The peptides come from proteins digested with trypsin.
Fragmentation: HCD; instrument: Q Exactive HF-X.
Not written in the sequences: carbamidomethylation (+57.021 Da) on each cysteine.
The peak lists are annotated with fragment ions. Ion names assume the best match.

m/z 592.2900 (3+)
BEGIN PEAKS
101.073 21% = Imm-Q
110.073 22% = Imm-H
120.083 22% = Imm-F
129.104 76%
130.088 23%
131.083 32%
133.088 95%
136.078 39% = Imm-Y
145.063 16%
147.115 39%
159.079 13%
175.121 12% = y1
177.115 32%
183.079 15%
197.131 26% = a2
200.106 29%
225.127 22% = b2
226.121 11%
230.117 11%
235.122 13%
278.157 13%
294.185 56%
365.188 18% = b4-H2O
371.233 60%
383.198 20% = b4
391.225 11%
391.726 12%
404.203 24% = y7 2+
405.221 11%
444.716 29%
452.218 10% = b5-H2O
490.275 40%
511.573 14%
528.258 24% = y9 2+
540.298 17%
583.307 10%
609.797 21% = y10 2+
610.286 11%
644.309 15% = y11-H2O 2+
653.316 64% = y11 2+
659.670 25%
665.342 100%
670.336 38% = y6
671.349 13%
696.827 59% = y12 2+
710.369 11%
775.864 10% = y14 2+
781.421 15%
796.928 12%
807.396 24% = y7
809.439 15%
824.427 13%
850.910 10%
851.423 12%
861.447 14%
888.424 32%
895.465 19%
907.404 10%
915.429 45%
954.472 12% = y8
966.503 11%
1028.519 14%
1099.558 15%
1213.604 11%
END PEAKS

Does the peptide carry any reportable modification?
Yes, this peptide has cyclisation to pyroglutamate on the N-terminus.

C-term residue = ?
Arginine, symbol R.

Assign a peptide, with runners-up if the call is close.
(pyro)-QLGTSSYTFHGAEHTR
Probability: 90%

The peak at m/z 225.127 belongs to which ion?
The ion observed at m/z 225.127 is b2. It represents the first 2 residues (QL), charge 1+.